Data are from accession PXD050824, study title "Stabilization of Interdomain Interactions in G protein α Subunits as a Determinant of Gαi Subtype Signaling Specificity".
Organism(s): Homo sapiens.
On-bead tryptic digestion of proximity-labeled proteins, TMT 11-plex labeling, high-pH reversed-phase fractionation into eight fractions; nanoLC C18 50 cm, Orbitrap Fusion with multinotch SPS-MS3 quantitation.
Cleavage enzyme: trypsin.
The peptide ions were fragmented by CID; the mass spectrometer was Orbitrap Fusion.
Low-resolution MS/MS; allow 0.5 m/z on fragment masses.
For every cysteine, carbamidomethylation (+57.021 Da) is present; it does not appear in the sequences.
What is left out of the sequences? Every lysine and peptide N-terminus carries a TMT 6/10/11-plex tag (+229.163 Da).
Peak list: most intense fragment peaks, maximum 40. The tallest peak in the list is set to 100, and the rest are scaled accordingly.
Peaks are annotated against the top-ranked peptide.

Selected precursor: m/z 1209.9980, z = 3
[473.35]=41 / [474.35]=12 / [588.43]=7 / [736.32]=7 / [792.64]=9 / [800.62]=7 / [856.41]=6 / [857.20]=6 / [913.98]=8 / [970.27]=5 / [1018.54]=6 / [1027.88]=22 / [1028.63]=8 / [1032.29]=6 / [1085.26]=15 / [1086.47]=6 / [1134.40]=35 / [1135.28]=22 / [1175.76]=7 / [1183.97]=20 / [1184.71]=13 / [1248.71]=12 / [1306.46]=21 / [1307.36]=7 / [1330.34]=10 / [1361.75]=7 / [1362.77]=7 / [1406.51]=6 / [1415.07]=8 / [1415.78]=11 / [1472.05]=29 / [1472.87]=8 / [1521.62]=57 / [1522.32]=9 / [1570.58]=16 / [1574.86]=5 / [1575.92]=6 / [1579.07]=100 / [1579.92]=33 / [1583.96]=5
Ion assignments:
y_2: 473.35
y_3: 588.43
y_5: 800.62
y_10: 1361.75
y_12: 1574.86
b_10: 1583.96
b_10 2+: 792.64
b_11 2+: 856.41
b_12 2+: 913.98
b_13 2+: 970.27
b_14 2+: 1027.88
b_16 2+: 1134.40
b_17 2+: 1183.97
b_21 2+: 1415.07
y_2 13C: 474.35
y_10 13C: 1362.77
y_12 13C: 1575.92
Best candidate: EAQKELEALIQNLDNVVEDSMLVDPK
How sure: 0.90
PTMs: only the fixed ones | Theoretical neutral mass: 3626.9686 Da | Mass error: +1.0 ppm | Backbone bonds with an ion: 10 of 25 | Source protein: Vigilin (HDLBP, Q00341) | Measured neutral mass: 3626.972 Da | Order taken from the database: E1-I10, N15-V16, E18-M21, L22-V23, P25-K26